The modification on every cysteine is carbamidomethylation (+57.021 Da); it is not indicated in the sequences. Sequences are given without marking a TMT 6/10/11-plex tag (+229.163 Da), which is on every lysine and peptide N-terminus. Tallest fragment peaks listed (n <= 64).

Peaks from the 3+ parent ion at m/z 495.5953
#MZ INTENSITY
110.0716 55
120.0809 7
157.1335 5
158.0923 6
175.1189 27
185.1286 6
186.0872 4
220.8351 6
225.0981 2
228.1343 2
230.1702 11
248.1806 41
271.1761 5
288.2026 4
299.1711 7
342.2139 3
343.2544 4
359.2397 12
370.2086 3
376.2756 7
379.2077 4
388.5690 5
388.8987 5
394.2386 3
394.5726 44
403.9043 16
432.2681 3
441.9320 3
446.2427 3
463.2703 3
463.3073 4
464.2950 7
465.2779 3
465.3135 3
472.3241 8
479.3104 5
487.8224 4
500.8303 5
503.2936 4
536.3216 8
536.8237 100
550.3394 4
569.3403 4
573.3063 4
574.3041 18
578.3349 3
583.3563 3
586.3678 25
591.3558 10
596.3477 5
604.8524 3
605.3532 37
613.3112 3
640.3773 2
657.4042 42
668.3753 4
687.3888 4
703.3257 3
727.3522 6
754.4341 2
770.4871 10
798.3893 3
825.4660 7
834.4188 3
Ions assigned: y1 +R 175.1189, y3 +FG 379.2077, y5 +SF 613.3112, y6 +N 727.3522, y7 +A 798.3893, b2 +SE 446.2427, b3 +Q 574.3041, b4 +I 687.3888, y1-NH3 158.0923, immonium F 120.0809, whole tag 230.1702
Assignment: SEQIANSFFGR
Chance of being right: 0.90
Precursor error: +1.2 ppm | Explained intensity: 14% | Bond coverage: 7 of 10 | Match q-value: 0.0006 | Residues the ladder does not order: S1-E2, S7-F8, F9-G10

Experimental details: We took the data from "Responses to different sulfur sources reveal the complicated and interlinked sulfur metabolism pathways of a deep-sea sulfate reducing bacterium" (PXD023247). Organism(s): Oceanidesulfovibrio marinus. Sample conditions: run type: fraction series; strain: CS1; material: cells. The sample was digested using trypsin. These are HCD spectra acquired on Q Exactive Plus.